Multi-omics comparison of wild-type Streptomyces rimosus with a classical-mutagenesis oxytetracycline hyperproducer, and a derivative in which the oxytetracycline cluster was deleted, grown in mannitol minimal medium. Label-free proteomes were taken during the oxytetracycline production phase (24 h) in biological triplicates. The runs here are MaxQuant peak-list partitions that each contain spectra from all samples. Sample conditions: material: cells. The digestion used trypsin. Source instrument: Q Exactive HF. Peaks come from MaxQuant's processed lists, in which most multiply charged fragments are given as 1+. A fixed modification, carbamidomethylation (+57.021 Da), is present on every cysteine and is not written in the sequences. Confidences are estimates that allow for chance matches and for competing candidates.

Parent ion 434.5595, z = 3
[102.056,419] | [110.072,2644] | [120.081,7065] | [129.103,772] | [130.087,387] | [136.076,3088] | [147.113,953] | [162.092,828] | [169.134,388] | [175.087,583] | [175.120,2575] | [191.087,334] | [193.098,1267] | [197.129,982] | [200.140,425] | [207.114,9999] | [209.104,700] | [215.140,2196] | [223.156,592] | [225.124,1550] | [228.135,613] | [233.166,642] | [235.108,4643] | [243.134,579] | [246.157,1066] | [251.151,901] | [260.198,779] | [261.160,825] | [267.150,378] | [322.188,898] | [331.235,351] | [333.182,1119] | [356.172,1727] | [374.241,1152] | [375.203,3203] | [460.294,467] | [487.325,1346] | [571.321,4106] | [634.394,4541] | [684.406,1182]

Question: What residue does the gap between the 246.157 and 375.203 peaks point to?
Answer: For a gap of 129.046, the match is glutamate (E), with residue mass 129.043.

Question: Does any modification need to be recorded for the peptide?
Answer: No modification to report.

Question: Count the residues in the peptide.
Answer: It has 11 residues.

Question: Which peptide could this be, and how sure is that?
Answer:
#1 DFFAHLPVEAR [99%]

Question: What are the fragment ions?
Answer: 102.06 imm E, 110.07 imm H, 120.08 imm F, 175.12 y(1), 235.11 a(2), 246.16 y(2), 322.19 internal AHL, 356.17 internal FAH, 375.20 y(3), 571.32 y(5), 684.41 y(6)

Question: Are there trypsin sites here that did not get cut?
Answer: No site was missed.

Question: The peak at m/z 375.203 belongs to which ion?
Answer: Assignment for m/z 375.203: y(3), i.e. the last 3 residues (EAR), charge 1+.